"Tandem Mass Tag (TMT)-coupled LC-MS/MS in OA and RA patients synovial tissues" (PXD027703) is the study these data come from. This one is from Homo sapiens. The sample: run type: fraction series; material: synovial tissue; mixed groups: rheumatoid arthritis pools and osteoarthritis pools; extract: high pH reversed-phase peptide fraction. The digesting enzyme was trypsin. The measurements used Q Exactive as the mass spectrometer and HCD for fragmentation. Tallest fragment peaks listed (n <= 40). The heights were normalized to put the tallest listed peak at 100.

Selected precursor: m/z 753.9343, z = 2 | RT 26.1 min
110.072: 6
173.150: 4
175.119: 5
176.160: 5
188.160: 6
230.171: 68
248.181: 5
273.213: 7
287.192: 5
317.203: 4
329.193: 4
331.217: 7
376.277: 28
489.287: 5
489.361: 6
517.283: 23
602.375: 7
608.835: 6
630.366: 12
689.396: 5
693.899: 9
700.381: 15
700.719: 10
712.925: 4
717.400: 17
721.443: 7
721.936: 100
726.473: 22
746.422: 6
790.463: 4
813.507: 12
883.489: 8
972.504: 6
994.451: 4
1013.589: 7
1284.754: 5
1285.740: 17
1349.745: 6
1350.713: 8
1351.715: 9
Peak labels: 230.171: tag ion, 331.217: b1, 376.277: y1, 489.287: a3, 489.361: y2, 517.283: b3, 602.375: a4, 630.366: b4, 717.400: b5, 790.463: y5
Interpretation: (tmt)-TGEISP(ox)GMIK(tmt) (confidence 75%); else (tmt)-TGEISPGM(ox)IK(tmt) (confidence 25%)